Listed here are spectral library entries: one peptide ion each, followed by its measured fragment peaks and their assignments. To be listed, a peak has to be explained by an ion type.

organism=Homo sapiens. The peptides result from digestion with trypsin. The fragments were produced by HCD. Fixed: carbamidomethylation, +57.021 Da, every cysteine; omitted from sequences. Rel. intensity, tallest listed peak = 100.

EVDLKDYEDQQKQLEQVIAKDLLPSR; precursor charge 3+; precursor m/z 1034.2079
215.139:24 int LE-CO
229.119:11 b2
243.133:14 int LE
326.133:30 b3-H2O
344.147:48 b3
359.204:66 y3
585.379:59 y5
682.336:11 b6-H2O
828.492:37 y7
863.419:24 b7
869.514:12 y15²⁺
899.531:92 y8
919.829:29 y23³⁺
920.163:74 y23³⁺+i
997.569:33 y17²⁺
1012.617:100 y9
1028.207:95 precursor-H2O³⁺
1036.508:13 b17-NH3²⁺
1045.004:15 b17²⁺
1055.086:24 y18²⁺
1101.542:13 b18²⁺
1107.492:26 b9
1111.679:40 y10
1119.608:24 y19²⁺
1192.614:13 b20-NH3²⁺
1201.148:63 y20²⁺
1239.762:53 y11
1250.142:14 y21-NH3²⁺
1258.648:86 b21²⁺
1322.693:55 y22²⁺
1363.613:24 b11
1368.776:38 y12
1371.718:14 b23²⁺
1436.759:27 y24²⁺
1481.862:24 y13
1609.932:29 y14
ID confidence: near certain, 99%